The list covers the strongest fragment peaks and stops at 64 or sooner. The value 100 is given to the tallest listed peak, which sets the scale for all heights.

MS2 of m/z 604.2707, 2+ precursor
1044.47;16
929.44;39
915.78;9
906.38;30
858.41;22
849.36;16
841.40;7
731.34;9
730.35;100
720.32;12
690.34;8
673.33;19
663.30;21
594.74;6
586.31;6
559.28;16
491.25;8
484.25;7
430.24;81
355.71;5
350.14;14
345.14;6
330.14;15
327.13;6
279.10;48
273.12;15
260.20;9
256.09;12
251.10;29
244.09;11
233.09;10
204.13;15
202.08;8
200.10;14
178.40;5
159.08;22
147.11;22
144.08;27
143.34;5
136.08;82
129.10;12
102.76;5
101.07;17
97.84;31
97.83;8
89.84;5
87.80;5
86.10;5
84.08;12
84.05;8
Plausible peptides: no reliable match
Neutral mass: 1206.527 Da

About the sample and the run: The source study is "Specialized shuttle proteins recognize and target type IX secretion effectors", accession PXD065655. Sample organism: Flavobacterium johnsoniae. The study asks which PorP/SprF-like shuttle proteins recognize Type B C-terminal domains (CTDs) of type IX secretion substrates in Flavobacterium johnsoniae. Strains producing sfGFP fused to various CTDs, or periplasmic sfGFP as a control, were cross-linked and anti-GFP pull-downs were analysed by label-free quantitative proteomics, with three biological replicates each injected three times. Experimental condition: strain: CJ1827 (streptomycin-resistant derivative of ATCC 17061); material: cell lysate; medium: Casitone Yeast Extract (CYE); extract: anti-GFP co-immunoprecipitation after DSSO cross-linking. The protease here was trypsin. Acquisition instrument: Q Exactive Plus. These are deconvoluted peaks, so an ion of higher charge, the precursor included, can appear at its 1+ m/z.